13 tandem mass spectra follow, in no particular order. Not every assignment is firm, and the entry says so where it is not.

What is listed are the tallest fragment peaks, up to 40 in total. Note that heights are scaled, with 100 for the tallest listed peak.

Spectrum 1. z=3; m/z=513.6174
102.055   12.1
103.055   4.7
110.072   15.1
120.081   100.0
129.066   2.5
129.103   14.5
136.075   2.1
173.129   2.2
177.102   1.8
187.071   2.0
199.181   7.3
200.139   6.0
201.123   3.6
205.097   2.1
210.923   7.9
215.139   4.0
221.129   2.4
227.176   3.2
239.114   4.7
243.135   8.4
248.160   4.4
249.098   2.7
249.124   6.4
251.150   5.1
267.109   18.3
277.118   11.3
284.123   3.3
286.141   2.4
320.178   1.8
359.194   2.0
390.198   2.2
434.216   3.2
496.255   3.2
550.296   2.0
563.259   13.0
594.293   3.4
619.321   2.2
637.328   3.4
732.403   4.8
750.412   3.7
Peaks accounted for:
Imm-E: 102.055
Imm-H: 110.072
b2: 187.071
y3: 434.216
b5: 550.296
y4: 563.259
b6-H2O: 619.321
b6: 637.328
b7-H2O: 732.403
b7: 750.412
Top hit: GELHLSILIENMR(+14.02)
Confidence: low
Other candidates: GELHLSILIE(+14.02)NMR - very low
The fragments leave the site open.

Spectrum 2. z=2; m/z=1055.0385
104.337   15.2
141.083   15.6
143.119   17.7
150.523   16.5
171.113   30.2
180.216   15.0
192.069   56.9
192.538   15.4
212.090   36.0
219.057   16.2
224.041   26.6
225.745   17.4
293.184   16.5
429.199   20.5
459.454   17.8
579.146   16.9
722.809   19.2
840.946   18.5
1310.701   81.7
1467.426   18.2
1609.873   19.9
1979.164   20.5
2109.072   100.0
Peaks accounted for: no assignments
Top hit: not identified

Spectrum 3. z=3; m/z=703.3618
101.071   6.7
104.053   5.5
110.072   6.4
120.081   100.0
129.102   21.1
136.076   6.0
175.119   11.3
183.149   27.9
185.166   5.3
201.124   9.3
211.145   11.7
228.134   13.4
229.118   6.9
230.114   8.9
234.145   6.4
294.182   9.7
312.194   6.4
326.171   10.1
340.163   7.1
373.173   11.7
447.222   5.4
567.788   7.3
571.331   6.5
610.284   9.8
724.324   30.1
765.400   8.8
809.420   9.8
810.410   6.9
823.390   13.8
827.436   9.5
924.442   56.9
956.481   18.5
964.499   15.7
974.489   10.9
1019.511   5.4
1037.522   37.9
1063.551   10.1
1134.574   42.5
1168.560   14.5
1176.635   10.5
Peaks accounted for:
Imm-F: 120.081
Imm-Y: 136.076
y1: 175.119
PL-CO internal: 183.149
TV internal: 201.124
PL internal: 211.145
LD internal: 229.118
PLT-H2O internal: 294.182
PLT internal: 312.194
PLD internal: 326.171
y3: 447.222
y9++: 567.788
y4: 610.284
y5: 724.324
b7-H2O: 809.420
b7-NH3: 810.410
y6: 823.390
b7: 827.436
y7: 924.442
b8-H2O: 956.481
b8: 974.489
y8-H2O: 1019.511
y8: 1037.522
y9: 1134.574
Top hit: EPKPLDFFPLTVNYEE(+14.02)R
Confidence: low
Other candidates: EPKPLDFFPLTVNYE(+14.02)ER - low
The fragments leave the site open.

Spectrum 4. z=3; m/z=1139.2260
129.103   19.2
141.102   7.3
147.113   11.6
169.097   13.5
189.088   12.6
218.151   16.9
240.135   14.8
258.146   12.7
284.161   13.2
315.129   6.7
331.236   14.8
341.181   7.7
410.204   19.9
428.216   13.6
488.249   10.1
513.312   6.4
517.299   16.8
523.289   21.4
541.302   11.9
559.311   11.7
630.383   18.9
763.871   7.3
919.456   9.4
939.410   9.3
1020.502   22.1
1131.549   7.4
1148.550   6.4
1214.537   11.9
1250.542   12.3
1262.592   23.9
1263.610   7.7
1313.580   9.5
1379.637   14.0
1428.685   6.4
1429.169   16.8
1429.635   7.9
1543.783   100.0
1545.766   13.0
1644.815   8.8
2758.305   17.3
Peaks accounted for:
y1-H2O: 129.103
PA-CO internal: 141.102
y1: 147.113
PA internal: 169.097
b2: 189.088
y2: 218.151
SLG-H2O internal: 240.135
SLG internal: 258.146
b3-H2O: 284.161
y3: 331.236
b4-H2O: 341.181
b5-H2O: 428.216
y5: 517.299
b6-H2O: 541.302
b6: 559.311
y6: 630.383
y14-NH3++: 763.871
y8: 919.456
y9: 1020.502
y10-NH3: 1131.549
y10: 1148.550
y11: 1262.592
y25++: 1428.685
y14: 1543.783
y15: 1644.815
Top hit: TSLGSIVC[+71.0371]TGDFKFDQTPALNQTC[+71.0371]DIGEIAK isolated at M+1
Confidence: fairly high

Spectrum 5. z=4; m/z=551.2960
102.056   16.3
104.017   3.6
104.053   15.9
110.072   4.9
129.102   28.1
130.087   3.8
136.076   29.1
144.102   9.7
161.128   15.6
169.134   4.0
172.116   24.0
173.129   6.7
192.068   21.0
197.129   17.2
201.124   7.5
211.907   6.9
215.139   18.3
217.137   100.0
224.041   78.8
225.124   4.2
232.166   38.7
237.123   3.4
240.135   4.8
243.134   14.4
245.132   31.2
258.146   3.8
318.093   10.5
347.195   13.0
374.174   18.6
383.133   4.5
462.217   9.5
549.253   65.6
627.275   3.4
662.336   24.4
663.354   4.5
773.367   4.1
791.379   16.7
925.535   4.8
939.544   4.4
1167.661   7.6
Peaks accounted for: no assignments
Top hit: none found

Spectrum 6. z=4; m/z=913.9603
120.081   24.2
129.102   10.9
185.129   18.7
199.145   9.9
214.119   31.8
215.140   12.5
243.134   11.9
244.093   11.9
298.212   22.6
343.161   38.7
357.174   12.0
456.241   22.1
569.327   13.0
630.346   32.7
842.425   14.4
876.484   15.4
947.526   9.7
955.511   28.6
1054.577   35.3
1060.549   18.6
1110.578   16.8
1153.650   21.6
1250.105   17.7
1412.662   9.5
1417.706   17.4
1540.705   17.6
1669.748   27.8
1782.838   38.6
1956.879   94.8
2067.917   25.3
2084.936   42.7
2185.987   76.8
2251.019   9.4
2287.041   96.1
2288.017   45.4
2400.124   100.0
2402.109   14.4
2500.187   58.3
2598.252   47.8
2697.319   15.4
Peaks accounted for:
VV internal: 199.145
b2: 214.119
IT internal: 215.140
EL internal: 243.134
NE internal: 244.093
VVV internal: 298.212
b3: 343.161
b4: 456.241
b5: 569.327
b8: 842.425
b9: 955.511
b10: 1054.577
y9: 1110.578
b11: 1153.650
y21++: 1250.105
y13: 1540.705
y14: 1669.748
y15: 1782.838
y16: 1956.879
y17-NH3: 2067.917
y17: 2084.936
y18: 2185.987
y19: 2287.041
y20: 2400.124
y22: 2598.252
y23: 2697.319
Top hit: VNELIESGIVVVITTQC[+71.0371]LEEGEDMSIYEVGRR isolated at M+1
Confidence: fairly high

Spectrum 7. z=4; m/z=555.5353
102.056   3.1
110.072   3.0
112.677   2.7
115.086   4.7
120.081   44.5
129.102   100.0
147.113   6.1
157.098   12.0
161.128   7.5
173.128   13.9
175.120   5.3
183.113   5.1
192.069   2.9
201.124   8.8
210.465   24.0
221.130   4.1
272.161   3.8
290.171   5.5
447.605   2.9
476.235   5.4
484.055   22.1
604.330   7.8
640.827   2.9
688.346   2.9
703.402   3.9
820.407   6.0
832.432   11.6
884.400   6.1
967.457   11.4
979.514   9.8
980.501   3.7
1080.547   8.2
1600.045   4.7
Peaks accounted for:
Imm-E: 102.056
Imm-F: 120.081
a2: 129.102
y1: 147.113
b2: 157.098
VT-CO internal: 173.128
VT-H2O internal: 183.113
VT internal: 201.124
y2-H2O: 272.161
y2: 290.171
y4: 476.235
y5: 604.330
y18+++: 688.346
y6: 703.402
y7: 832.432
y8: 979.514
y9: 1080.547
Top hit: GVEERPDGVTVTFEVKGEE(+14.02)K
Confidence: low

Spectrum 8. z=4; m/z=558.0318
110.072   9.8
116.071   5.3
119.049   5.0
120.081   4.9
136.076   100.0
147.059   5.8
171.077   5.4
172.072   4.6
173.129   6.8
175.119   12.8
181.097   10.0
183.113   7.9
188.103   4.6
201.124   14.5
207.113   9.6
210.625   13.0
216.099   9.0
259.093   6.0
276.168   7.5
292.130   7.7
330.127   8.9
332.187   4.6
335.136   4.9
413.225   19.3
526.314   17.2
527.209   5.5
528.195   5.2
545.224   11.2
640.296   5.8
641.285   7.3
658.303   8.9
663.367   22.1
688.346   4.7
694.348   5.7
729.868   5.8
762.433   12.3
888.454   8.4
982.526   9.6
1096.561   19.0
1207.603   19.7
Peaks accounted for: no assignments
Top hit: no confident match

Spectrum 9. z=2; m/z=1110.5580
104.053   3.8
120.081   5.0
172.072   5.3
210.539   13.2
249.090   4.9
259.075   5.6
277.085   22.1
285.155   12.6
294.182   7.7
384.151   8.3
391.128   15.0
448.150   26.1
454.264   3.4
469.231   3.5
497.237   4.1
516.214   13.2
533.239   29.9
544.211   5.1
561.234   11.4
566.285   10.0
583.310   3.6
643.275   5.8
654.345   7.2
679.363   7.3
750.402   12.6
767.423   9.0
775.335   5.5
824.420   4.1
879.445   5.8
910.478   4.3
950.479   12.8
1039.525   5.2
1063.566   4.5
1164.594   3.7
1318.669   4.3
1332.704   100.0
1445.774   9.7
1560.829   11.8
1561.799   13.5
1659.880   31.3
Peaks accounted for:
Imm-M: 104.053
Imm-F: 120.081
NG internal: 172.072
a2: 249.090
b2-H2O: 259.075
b2: 277.085
NGI internal: 285.155
y2: 294.182
b4-CH4SO: 384.151
b3: 391.128
b4: 448.150
PATLA internal: 454.264
b5-CH4SO: 497.237
a5: 533.239
b5-NH3: 544.211
b5: 561.234
y4: 566.285
PATLAE internal: 583.310
b6-NH3: 643.275
y5: 679.363
y6: 750.402
b7: 775.335
b8-CH4SO: 824.420
y7: 879.445
y8: 950.479
y9: 1063.566
y12: 1332.704
y13: 1445.774
y14: 1560.829
y15: 1659.880
Top hit: M(+15.99)ENGIVDLPATLAEALE(+14.02)EFK
Confidence: low
Other candidates: M(+15.99)ENGIVDLPATLAEALEE(+14.02)FK - low
The fragments leave the site open.

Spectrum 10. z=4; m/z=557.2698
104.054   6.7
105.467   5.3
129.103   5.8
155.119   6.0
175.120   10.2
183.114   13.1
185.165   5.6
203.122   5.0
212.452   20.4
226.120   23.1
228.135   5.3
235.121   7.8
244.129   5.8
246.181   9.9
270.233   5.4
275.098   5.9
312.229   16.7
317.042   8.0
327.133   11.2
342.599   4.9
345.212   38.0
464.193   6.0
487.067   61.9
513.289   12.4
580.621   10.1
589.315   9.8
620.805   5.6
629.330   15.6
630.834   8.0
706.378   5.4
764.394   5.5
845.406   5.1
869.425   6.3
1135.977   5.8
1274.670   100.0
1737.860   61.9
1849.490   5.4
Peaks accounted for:
Imm-M: 104.054
y1: 175.120
b3-H2O: 226.120
HP internal: 235.121
b3: 244.129
PND internal: 327.133
PNDH internal: 464.193
y12++: 589.315
y13-NH3++: 629.330
y14++: 706.378
y17++: 869.425
y13: 1274.670
y17: 1737.860
Top hit: GSVMNPNDHPHGGGE(+14.02)GRAPIGR
Confidence: very low
Other candidates: GSVMNPNDHPHGGGEGR(+14.02)APIGR - very low
The fragments leave the site open.

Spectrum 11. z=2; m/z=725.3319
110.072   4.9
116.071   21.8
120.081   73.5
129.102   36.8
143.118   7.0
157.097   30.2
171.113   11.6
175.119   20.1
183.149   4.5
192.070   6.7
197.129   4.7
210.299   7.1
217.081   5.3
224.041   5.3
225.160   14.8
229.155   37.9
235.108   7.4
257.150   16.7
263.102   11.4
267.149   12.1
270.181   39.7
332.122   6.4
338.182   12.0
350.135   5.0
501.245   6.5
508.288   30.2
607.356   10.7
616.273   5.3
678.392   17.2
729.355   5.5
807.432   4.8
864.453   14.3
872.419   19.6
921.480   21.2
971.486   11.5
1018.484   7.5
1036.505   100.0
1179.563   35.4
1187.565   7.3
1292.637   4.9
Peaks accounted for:
Imm-F: 120.081
y1: 175.119
a2: 235.108
b2: 263.102
b3-H2O: 332.122
y2: 338.182
b3: 350.135
y3: 501.245
y4: 616.273
y5: 729.355
y6: 872.419
y7: 971.486
y9: 1187.565
Top hit: FDSEVE(+14.02)IDYYR
Confidence: fairly high
Precursor error: +2.3 ppm | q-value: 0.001 | Residues whose order the peaks leave open: F1-D2

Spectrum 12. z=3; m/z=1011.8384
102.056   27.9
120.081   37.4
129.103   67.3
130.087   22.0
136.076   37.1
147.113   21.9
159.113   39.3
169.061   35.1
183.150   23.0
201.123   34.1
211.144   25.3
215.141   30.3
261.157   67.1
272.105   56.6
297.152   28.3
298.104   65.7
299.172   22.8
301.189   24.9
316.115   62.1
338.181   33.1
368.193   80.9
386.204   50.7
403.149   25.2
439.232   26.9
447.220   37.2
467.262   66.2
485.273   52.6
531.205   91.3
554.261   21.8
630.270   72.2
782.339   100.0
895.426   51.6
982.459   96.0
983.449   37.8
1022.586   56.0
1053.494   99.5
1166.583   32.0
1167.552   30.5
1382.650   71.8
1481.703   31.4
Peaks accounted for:
Imm-E: 102.056
Imm-Y: 136.076
a2: 159.113
PL-CO internal: 183.150
SL internal: 201.123
PL internal: 211.144
PC[+71.0371] internal: 272.105
b4-H2O: 297.152
VAGA internal: 299.172
y2: 338.181
b5-H2O: 368.193
b5: 386.204
PC[+71.0371]M internal: 403.149
y3: 439.232
b6-H2O: 467.262
b6: 485.273
PC[+71.0371]MQ internal: 531.205
y4: 554.261
PC[+71.0371]MQV internal: 630.270
y6: 782.339
y7: 895.426
y8: 982.459
b11: 1022.586
y9: 1053.494
y10: 1166.583
y12: 1382.650
y13: 1481.703
Top hit: SVAGAVVDPLLPC[+71.0371]MQVSELASLNNN[+0.9840]TYR
Confidence: medium
Other candidates: SVAGAVVDPLLPC[+71.0371]MQVSELASLNN[+0.9840]NTYR - very low; SVAGAVVDPLLPC[+71.0371]MQVSELASLN[+0.9840]NNTYR - very low
The fragments leave the site open.

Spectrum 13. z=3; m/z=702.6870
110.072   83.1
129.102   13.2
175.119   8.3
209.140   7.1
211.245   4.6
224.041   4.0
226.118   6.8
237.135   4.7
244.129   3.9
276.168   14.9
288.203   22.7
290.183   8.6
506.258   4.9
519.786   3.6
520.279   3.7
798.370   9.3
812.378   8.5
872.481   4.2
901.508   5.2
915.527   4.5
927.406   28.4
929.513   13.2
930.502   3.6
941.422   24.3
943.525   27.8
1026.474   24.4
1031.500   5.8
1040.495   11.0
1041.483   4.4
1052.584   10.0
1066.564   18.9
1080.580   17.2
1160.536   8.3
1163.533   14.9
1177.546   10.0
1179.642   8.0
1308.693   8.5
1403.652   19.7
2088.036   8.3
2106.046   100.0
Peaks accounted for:
Imm-H: 110.072
y1: 175.119
HV-CO internal: 209.140
HV internal: 237.135
y2: 276.168
y4: 506.258
y6: 798.370
b8: 872.481
a9: 915.527
y7: 927.406
b9: 943.525
y8: 1026.474
a10: 1052.584
b10: 1080.580
y9: 1163.533
b11: 1179.642
b12: 1308.693
precursor: 2106.046
Top hit: E(+14.02)RGITISTAHVEYETETR
Confidence: very low
Other candidates: ER(+14.02)GITISTAHVEYETETR - very low
The fragments leave the site open.

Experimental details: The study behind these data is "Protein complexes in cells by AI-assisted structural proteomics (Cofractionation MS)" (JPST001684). Sampled organism(s): Bacillus subtilis subsp. subtilis str. 168. Enzyme: trypsin. MS/MS acquired on Q Exactive.